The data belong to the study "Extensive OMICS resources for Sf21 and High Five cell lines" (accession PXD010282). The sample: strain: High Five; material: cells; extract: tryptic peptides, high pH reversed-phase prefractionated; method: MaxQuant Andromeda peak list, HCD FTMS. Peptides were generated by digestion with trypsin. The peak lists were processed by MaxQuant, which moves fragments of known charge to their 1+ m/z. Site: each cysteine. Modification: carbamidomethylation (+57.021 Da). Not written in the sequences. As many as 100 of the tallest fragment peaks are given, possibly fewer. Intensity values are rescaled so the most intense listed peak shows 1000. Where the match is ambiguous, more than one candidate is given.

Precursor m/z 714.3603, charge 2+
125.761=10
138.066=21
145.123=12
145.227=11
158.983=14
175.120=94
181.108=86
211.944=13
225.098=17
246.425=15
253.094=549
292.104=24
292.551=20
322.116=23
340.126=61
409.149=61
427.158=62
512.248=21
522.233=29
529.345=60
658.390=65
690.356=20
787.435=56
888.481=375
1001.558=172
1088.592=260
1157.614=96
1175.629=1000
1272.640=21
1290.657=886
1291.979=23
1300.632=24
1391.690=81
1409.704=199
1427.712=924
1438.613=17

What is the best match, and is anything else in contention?
* HDSSITEEQLLR	confident, 99%

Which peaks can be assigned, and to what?
175.120 y1, 529.345 y4, 658.390 y5, 787.435 y6, 888.481 y7, 1001.558 y8, 1088.592 y9, 1175.629 y10, 1290.657 y11, 253.094 b2, 340.126 b3, 427.158 b4, 1157.614 y10-H2O, 1272.640 y11-H2O, 322.116 b3-H2O, 409.149 b4-H2O, 522.233 b5-H2O, 225.098 a2, 1427.712 precursor

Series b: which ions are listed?
b2, b3 and b4.

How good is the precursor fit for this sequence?
Calculated m/z 714.3599 implies an error of +0.6 ppm.

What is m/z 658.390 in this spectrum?
Identity of m/z 658.390: y5 - the last 5 residues (EQLLR), charge 1+.

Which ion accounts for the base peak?
The ion y10 accounts for m/z 1175.629: the last 10 residues (SSITEEQLLR), charge 1+.